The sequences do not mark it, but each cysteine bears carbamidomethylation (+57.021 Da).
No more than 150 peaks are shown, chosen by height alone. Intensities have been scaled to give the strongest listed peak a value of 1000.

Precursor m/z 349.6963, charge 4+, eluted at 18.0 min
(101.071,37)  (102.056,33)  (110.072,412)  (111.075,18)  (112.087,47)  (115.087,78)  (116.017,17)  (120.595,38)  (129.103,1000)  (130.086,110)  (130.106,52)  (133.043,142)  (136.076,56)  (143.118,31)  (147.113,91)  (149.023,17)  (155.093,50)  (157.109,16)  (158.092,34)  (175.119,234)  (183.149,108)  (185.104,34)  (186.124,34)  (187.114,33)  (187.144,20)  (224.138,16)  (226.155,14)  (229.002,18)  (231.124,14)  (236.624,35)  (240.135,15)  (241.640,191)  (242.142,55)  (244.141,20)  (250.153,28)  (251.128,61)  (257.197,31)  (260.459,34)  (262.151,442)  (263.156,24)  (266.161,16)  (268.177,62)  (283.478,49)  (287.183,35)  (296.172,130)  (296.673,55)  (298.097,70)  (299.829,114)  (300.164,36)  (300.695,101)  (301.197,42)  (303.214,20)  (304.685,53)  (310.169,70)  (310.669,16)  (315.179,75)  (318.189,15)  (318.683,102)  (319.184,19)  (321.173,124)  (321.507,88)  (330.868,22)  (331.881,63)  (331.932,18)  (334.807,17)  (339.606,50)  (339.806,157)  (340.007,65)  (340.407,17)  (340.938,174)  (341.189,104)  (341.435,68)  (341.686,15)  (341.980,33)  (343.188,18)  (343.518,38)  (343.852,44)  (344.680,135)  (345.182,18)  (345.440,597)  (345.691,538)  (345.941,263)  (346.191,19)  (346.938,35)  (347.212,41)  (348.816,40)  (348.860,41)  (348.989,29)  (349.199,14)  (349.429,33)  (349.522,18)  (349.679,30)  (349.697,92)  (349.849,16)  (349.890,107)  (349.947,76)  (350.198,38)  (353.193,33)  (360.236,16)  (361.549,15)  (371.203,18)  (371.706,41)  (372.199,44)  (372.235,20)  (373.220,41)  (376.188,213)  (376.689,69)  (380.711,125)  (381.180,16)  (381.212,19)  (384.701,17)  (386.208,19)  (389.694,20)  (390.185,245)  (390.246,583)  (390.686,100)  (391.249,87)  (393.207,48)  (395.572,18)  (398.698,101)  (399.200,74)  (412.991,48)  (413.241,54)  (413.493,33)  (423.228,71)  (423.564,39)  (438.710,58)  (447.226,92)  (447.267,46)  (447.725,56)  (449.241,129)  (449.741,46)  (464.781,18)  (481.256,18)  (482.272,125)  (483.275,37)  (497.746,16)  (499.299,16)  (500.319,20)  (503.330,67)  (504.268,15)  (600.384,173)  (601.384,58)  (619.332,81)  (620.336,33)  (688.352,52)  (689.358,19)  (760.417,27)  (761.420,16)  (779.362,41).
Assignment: KRVDHCPIKSR, secure
Modifications: only the fixed ones
Molecular formula: C58H102N22O16S
Explained intensity: 57%
Backbone bonds with an ion: 8 of 10
From protein: Peptidyl-prolyl cis-trans isomerase FKBP2 (FKBP2, P26885)
Species: Homo sapiens
Order not fixed by the main ion series: R2-D4
Interpreted peaks: 110.072: immonium H, 111.075: immonium H iso1, 112.087: immonium R-NH3, 133.043: immonium C(cam), 157.109: y1-H2O, 158.092: y1-NH3, 175.119: y1, 187.114: y3-NH3(2+), 241.640: b4-NH3(2+), 242.142: b4-NH3(2+) iso1, 244.141: y2-H2O, 250.153: b4(2+), 262.151: y2, 263.156: y2 iso1, 268.177: b2-NH3, 298.097: internal HC, 299.829: y7(3+), 300.164: y7(3+) iso1, 300.695: y5(2+), 301.197: y5(2+) iso1, 310.169: b5-NH3(2+), 310.669: b5-NH3(2+) iso1, 318.683: b5(2+), 319.184: b5(2+) iso1, 345.440: prec-NH3(4+), 345.691: prec-NH3(4+) iso1, 345.941: prec-NH3(4+) iso2, 346.191: prec-NH3(4+) iso3, 349.697: prec(4+), 349.947: prec(4+) iso1, 350.198: prec(4+) iso2, 371.203: internal RVD, 371.706: y6-H2O(2+), 372.199: y6-NH3(2+), 372.235: y3-H2O, 373.220: y3-NH3, 380.711: y6(2+), 381.212: y6(2+) iso1, 389.694: b6-H2O(2+), 390.185: b6-NH3(2+), 390.246: y3, 390.686: b6-NH3(2+) iso1, 391.249: y3 iso1, 398.698: b6(2+), 399.200: b6(2+) iso1, 423.228: y10(3+), 423.564: y10(3+) iso1, 438.710: b7-NH3(2+), 447.226: b7(2+), 447.725: b7(2+) iso1, 449.241: y7(2+), 449.741: y7(2+) iso1, 482.272: b4-NH3, 483.275: b4-NH3 iso1, 497.746: y8-H2O(2+), 499.299: b4, 503.330: y4, 600.384: y5, 601.384: y5 iso1, 619.332: b5-NH3, 620.336: b5-NH3 iso1, 760.417: y6, 761.420: y6 iso1, 779.362: b6-NH3

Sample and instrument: Species of origin: Homo sapiens. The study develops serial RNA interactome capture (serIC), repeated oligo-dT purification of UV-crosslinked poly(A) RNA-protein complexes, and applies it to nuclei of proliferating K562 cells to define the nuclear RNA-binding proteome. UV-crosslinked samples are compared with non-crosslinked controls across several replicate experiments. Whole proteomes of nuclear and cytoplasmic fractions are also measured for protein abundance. Experimental condition: strain: K562; material: cytoplasmic fraction; extract: total protein; method: nanoLC-MS/MS Q Exactive Plus, data-dependent; fraction: unfractionated. The protein sample was treated with trypsin for digestion. Fragmentation by HCD.